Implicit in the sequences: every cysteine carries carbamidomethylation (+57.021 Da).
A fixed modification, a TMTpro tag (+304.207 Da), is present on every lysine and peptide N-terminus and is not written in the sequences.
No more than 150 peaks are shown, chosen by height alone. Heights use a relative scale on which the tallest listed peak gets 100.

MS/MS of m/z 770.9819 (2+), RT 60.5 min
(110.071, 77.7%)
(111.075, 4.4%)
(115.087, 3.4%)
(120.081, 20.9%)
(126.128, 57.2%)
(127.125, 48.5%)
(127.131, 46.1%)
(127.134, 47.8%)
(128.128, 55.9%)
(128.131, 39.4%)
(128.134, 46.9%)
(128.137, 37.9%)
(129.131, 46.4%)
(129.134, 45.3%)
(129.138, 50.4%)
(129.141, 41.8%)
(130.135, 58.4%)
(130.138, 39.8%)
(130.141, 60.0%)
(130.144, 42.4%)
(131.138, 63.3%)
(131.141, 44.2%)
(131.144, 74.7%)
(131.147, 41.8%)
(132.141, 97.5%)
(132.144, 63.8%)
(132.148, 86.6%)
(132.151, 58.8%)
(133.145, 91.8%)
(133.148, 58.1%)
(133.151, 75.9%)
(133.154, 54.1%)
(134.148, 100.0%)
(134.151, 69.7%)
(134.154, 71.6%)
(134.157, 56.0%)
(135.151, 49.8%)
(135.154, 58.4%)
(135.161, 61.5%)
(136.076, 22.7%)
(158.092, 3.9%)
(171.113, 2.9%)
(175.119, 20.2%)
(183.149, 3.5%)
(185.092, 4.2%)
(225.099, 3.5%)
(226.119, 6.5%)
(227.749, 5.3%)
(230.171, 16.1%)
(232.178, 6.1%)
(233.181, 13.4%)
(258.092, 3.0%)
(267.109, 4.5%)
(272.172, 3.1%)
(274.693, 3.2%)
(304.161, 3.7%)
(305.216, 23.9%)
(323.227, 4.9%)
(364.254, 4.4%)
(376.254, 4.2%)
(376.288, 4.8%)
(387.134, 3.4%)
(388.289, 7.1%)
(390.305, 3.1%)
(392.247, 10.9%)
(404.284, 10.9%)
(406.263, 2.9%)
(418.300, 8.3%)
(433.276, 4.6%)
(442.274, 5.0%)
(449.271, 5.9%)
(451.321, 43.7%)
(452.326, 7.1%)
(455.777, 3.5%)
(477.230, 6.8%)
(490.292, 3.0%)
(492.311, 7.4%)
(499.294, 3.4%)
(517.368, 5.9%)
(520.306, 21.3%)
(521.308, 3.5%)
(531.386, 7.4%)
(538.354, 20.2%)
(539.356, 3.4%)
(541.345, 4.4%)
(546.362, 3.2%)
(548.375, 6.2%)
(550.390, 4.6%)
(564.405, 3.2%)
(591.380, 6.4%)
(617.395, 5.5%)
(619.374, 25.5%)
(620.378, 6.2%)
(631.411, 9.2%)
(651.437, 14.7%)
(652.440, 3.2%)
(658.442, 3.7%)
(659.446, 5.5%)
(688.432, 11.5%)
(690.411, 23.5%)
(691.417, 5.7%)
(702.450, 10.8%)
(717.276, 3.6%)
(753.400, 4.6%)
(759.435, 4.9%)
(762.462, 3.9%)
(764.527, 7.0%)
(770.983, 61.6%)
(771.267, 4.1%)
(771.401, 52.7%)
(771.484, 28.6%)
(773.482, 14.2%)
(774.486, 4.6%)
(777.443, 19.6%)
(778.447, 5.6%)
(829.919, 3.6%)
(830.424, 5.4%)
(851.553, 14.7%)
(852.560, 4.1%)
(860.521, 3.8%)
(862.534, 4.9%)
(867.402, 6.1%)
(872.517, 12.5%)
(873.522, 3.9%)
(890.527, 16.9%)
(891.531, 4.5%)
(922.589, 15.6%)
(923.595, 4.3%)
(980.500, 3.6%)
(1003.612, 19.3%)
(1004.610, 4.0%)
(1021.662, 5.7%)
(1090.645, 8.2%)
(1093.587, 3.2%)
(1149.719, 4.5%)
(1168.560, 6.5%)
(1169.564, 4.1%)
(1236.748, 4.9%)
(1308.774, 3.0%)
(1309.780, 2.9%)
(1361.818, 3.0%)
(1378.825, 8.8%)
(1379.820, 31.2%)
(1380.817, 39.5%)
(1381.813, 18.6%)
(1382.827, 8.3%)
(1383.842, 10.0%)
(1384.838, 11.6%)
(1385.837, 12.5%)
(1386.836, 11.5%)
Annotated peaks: 451.321 (y1), 538.354 (y2), 651.437 (y3), 764.527 (y4), 851.553 (y5), 922.589 (y6), 1021.662 (y7), 1149.719 (y9), 392.247 (b1), 449.271 (b2), 520.306 (b3), 619.374 (b4), 690.411 (b5), 777.443 (b6), 890.527 (b7), 1003.612 (b8), 1090.645 (b9), 759.435 (b6-H2O), 872.517 (b7-H2O), 364.254 (a1), 492.311 (a3), 591.380 (a4), 862.534 (a7), 770.983 (p 2+), 305.216 (intact tag), 126.128 (reporter), 127.125 (reporter), 127.131 (reporter), 127.134 (reporter), 128.128 (reporter), 128.131 (reporter), 128.134 (reporter), 128.137 (reporter), 129.131 (reporter), 129.134 (reporter), 129.138 (reporter), 129.141 (reporter), 130.135 (reporter), 130.138 (reporter), 130.141 (reporter), 130.144 (reporter), 131.138 (reporter), 131.141 (reporter), 131.144 (reporter), 131.147 (reporter), 132.141 (reporter), 132.144 (reporter), 132.148 (reporter), 132.151 (reporter), 133.145 (reporter), 133.148 (reporter), 133.151 (reporter), 133.154 (reporter), 134.148 (reporter), 134.151 (reporter), 134.154 (reporter), 134.157 (reporter), 135.151 (reporter), 135.154 (reporter), 135.161 (reporter), 452.326 (y1 13C), 521.308 (b3 13C), 539.356 (y2 13C), 620.378 (b4 13C), 652.440 (y3 13C), 691.417 (b5 13C), 771.484 (p 2+ 13C), 778.447 (b6 13C), 852.560 (y5 13C), 873.522 (b7-H2O 13C), 891.531 (b7 13C), 923.595 (y6 13C), 1004.610 (b8 13C)
Best hit: SGAVASLLSK (confidence 0.99)
PTMs: only the fixed ones
Theoretical neutral mass: 1539.9481 Da
Precursor mass error: +0.7 ppm
Explained intensity: 79%
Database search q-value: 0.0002
From protein: CXXC-type zinc finger protein 5 (CXXC5, Q7LFL8)
Position in protein: 138-147
Order not shown by the fragments: none

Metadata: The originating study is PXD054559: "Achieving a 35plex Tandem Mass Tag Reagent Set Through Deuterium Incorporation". The sample was obtained from Homo sapiens. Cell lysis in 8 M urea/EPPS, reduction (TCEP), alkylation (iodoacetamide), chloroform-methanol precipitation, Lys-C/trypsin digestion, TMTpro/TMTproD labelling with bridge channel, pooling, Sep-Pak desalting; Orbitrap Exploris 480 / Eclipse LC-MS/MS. Conditions of this sample: material: cells. Peptides were generated by digestion with trypsin. Fragmentation method: HCD.